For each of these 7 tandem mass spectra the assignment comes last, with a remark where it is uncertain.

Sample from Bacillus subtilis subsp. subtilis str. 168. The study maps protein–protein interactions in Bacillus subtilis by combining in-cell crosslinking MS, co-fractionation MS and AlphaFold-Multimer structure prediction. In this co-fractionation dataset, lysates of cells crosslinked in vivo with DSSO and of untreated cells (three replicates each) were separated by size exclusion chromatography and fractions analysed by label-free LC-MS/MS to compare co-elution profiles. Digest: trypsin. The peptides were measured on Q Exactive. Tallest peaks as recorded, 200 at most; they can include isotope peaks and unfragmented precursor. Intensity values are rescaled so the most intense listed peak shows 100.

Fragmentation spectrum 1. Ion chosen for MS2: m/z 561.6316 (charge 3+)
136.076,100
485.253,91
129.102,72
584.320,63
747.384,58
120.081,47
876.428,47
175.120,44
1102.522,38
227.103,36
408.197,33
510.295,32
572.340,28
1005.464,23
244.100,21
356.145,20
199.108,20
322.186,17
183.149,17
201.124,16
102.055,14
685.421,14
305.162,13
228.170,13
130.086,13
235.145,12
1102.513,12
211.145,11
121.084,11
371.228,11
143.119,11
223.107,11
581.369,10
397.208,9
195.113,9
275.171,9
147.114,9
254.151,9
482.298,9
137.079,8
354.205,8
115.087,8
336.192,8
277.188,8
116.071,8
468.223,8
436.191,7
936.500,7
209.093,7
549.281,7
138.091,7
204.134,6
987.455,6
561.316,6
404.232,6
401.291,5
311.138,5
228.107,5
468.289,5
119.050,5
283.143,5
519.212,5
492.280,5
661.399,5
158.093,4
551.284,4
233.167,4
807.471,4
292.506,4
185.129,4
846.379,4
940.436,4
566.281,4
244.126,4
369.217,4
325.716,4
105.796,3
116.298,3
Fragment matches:
- 175.120: y1
- 322.186: y2
- 485.253: y3
- 584.320: y4
- 747.384: y5
- 876.428: y6
- 1005.464: y7
- 1102.522: y8
- 228.170: b2
- 371.228: b3
- 468.289: b4
- 581.369: b5
- 807.471: b7
- 404.232: b7²⁺
- 936.500: b8
- 158.093: y1-NH3
- 305.162: y2-NH3
- 468.223: y3-NH3
- 987.455: y7-H2O
- 211.145: b2-NH3
- 354.205: b3-NH3
- 661.399: b6-NH3
- 199.108: int PE-CO
- 209.093: int PE-H2O
- 227.103: int PE
- 283.143: int YF-CO
- 311.138: int YF
- 356.145: int PEE
- 369.217: int KE(+14.02)P
- 482.298: int KE(+14.02)PL
- 519.212: int PEEY
- 566.281: int PLPEE
- 102.055: imm. E
- 120.081: imm. F
- 136.076: imm. Y
- 121.084: imm. F iso1
- 137.079: imm. Y iso1
- 228.107: int PE iso1
Potential peptides:
1) VKE(+14.02)PLPEEYVYFR | 90%
Modified residues: methylation on E3
Elemental formula: C81H119N17O22
Calculated monoisotopic mass: 1681.8716 Da
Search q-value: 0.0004
Observed mass: 1681.873 Da

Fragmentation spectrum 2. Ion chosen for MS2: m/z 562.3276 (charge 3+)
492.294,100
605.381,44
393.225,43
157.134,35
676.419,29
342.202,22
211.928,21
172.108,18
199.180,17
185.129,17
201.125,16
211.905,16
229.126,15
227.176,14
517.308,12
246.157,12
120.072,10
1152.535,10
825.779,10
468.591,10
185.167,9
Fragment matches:
- 246.157: y2
- 393.225: y3
- 492.294: y4
- 605.381: y5
- 676.419: y6
- 227.176: b2
- 342.202: b3
- 172.108: y1-NH3
- 229.126: y2-NH3
- 199.180: a2
- 157.134: int LA-CO
- 185.129: int LA
Potential peptides:
1) LLDIQSPELAIVFGR(+14.02) | 90%
Modified residues: methylation on R15
Elemental formula: C78H129N19O22
Calculated monoisotopic mass: 1683.9560 Da
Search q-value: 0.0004
Observed mass: 1683.961 Da

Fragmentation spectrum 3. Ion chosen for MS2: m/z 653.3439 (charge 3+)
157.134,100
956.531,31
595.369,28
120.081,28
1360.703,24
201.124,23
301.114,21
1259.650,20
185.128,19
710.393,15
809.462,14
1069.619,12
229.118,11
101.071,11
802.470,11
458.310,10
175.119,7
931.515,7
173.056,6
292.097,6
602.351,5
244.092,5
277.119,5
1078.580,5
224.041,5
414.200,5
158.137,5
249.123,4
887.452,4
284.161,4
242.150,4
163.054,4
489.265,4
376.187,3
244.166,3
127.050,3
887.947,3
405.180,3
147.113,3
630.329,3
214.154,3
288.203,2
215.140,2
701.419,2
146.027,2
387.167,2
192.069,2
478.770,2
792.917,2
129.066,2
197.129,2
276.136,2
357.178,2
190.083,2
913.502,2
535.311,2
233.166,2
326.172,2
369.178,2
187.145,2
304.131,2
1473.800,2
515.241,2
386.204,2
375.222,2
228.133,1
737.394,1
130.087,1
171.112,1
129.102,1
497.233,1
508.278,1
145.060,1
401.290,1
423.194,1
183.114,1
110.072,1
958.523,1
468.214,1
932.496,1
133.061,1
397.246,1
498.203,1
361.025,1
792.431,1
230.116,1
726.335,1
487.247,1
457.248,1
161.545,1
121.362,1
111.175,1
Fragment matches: nothing assigned
Potential peptides: no peptide assigned
Observed mass: 1957.010 Da

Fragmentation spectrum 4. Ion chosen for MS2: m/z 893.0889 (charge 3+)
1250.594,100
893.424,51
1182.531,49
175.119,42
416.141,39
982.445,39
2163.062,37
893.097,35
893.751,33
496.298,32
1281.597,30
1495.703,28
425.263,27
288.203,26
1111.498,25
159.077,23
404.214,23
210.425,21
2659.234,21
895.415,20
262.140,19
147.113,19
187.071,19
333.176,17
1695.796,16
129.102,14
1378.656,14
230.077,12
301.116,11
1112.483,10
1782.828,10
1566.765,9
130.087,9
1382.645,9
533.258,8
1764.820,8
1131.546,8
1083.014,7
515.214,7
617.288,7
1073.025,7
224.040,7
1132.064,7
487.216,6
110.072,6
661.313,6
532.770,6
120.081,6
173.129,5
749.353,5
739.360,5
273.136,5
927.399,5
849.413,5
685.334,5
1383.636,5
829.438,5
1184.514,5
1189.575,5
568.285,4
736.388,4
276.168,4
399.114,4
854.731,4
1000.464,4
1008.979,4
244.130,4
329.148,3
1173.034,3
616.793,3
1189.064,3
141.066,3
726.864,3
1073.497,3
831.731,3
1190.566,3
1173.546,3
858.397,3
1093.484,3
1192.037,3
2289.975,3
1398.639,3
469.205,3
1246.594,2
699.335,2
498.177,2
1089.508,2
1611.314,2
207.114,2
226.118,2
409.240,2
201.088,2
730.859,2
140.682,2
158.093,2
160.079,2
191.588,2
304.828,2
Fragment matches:
- 147.113: y1
- 262.140: y2
- 333.176: y3
- 404.214: y4
- 533.258: y5
- 661.313: y6
- 895.415: y8
- 982.445: y9
- 1111.498: y10
- 1182.531: y11
- 1281.597: y12
- 1382.645: y13
- 2163.062: y19
- 1131.546: y20²⁺
- 1189.064: y21²⁺
- 187.071: b2
- 301.116: b3
- 416.141: b4
- 515.214: b5
- 1495.703: b13
- 1566.765: b14
- 1695.796: b15
- 1782.828: b16
- 1008.979: b18²⁺
- 1073.025: b19²⁺
- 1173.034: b21²⁺
- 129.102: y1-H2O
- 130.087: y1-NH3
- 244.130: y2-H2O
- 1093.484: y10-H2O
- 1073.497: y19-NH3²⁺
- 399.114: b4-NH3
- 498.177: b5-NH3
- 1378.656: b12-H2O
- 739.360: b13-H2O²⁺
- 1764.820: b16-H2O
- 1000.464: b18-NH3²⁺
- 159.077: a2
- 487.216: a5
- 201.088: int AE
- 230.077: int ND
- 329.148: int NDV
- 110.072: imm. H
- 120.081: imm. F
- 160.079: a2 iso1
- 1173.546: b21²⁺ iso1
- 1189.575: y21²⁺ iso1
- 1383.636: y13 iso1
Potential peptides:
1) DANDVC[+71.0371]AHIR[+0.9840]KTVAESFSQEAADK | 35%
Observed mass: 2676.245 Da

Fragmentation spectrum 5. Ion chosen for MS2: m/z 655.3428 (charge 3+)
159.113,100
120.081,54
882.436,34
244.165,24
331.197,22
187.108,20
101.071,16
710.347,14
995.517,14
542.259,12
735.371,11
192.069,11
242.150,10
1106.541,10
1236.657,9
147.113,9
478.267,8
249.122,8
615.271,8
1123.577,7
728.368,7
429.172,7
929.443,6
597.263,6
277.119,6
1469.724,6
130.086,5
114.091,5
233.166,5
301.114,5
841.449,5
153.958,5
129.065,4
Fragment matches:
- 147.113: y1
- 244.165: y2
- 331.197: y3
- 478.267: y4
- 735.371: y6
- 882.436: y7
- 995.517: y8
- 1123.577: y9
- 1236.657: y10
- 187.108: b2
- 615.271: b6
- 728.368: b7
- 841.449: b8
- 130.086: y1-NH3
- 1106.541: y9-NH3
- 597.263: b6-H2O
- 710.347: b7-H2O
- 1469.724: b13-NH3
- 159.113: a2
- 242.150: int QI
- 249.122: int FE-CO
- 277.119: int FE
- 301.114: int N(+0.98)GQ
- 429.172: int N(+0.98)GQQ
- 101.071: imm. Q
- 120.081: imm. F
Potential peptides:
1) SVN(+0.98)GQQIIQLFEQFSPK | 80%
2) SVNGQQ(+0.98)IIQLFEQFSPK | 10%
3) SVNGQ(+0.98)QIIQLFEQFSPK | 5%
The fragments leave the site open.
Observed mass: 1963.007 Da

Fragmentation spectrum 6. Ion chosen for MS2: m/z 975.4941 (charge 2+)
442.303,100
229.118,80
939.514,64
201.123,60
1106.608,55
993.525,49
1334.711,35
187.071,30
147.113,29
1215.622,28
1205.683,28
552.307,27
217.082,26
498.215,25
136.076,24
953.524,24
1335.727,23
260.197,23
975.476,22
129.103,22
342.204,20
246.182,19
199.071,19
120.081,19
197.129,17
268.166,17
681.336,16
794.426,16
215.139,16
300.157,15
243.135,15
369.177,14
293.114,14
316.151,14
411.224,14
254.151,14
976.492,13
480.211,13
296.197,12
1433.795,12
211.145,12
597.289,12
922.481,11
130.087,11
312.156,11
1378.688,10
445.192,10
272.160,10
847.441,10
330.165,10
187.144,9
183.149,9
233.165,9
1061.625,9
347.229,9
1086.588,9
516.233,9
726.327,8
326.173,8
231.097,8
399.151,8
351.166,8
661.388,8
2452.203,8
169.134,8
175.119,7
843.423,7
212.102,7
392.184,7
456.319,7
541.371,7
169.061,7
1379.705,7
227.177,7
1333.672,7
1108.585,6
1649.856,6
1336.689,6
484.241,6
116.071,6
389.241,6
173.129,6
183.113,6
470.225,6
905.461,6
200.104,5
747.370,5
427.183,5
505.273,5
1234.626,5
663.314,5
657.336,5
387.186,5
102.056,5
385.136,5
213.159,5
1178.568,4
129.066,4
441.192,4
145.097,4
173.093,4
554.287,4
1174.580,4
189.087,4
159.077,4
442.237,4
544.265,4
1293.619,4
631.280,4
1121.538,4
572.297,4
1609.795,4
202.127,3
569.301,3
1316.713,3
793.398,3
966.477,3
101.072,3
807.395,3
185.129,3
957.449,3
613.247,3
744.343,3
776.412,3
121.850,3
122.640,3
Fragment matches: nothing assigned
Potential peptides: no reliable match
Observed mass: 1948.974 Da

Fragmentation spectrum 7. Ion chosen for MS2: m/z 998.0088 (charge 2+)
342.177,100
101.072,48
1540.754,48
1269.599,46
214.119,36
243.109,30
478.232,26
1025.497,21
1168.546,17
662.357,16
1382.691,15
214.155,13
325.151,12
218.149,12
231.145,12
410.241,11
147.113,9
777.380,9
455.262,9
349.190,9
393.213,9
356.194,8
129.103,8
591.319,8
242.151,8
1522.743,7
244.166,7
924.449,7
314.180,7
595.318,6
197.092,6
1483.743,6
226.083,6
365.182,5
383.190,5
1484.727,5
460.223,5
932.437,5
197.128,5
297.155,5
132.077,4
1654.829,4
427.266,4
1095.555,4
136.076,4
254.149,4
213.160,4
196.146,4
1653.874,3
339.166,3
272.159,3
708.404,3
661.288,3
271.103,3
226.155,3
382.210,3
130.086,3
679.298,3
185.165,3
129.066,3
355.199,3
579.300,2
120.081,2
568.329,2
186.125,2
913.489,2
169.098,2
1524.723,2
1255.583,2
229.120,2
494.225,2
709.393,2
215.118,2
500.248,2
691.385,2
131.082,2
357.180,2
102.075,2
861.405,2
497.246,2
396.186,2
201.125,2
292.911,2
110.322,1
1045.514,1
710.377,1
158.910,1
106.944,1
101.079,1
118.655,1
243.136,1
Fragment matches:
- 147.113: y1
- 218.149: y2
- 349.190: y3
- 478.232: y4
- 591.319: y5
- 662.357: y6
- 777.380: y7
- 924.449: y8
- 1025.497: y9
- 1168.546: y10
- 1269.599: y11
- 1382.691: y12
- 1483.743: y13
- 1540.754: y14
- 214.119: b2
- 342.177: b3
- 455.262: b4
- 129.103: y1-H2O
- 130.086: y1-NH3
- 201.125: y2-NH3
- 460.223: y4-H2O
- 1522.743: y14-H2O
- 197.092: b2-NH3
- 325.151: b3-NH3
- 595.318: b6-H2O
- 708.404: b7-H2O
- 709.393: b7-NH3
- 186.125: a2
- 314.180: a3
- 427.266: a4
- 214.155: int QI-CO
- 242.151: int QI
- 243.109: int NQ
- 243.136: int IE
- 254.149: int IGT-H2O
- 272.159: int IGT
- 356.194: int NQI
- 101.072: imm. Q
- 120.081: imm. F
- 102.075: imm. Q iso1
Potential peptides:
1) VNQIGTLTE(+14.02)TFDAIEMAK | 90%
Modified residues: methylation on E9
Elemental formula: C87H143N21O30S
Calculated monoisotopic mass: 1994.0030 Da
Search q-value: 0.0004
Observed mass: 1994.003 Da